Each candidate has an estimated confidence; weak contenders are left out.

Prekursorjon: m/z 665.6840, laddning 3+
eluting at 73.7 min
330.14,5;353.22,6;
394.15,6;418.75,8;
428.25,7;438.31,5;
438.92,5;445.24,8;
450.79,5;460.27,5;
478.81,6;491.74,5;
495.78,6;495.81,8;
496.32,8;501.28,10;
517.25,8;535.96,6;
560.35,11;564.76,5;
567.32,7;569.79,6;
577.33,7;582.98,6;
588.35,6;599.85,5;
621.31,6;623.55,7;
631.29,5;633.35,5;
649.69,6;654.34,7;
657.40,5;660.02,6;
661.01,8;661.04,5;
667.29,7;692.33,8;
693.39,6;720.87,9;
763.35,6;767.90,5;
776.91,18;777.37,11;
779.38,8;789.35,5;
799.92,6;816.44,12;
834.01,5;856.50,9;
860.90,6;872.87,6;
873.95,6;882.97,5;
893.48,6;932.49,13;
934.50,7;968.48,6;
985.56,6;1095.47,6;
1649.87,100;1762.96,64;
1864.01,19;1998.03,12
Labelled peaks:
428.25 int(VLNT)
560.35 int(PLIHV)
660.02 p-NH3^3+
767.90 y13-H2O^2+
776.91 y13^2+
816.44 y14-H2O^2+
1649.87 y14
1762.96 y15
1864.01 y16
Assignment: MTLPLIHVLNTC[Carbamidomethyl]TPQEK
Confidence: 90%
Close rivals: -
Chemical formula: C87H147N23O26S2; Calculated monoisotopic mass: 1994.0329 Da; Precursor error: -1.4 ppm; Explained intensity: 40%; Bond coverage: 4 of 16; Organism: Flavobacterium johnsoniae; Order not shown by the fragments: L5-K17

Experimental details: Biological source: Flavobacterium johnsoniae. Sample details: medium: CYE medium. Protease used: trypsin. Instrument: timsTOF Pro.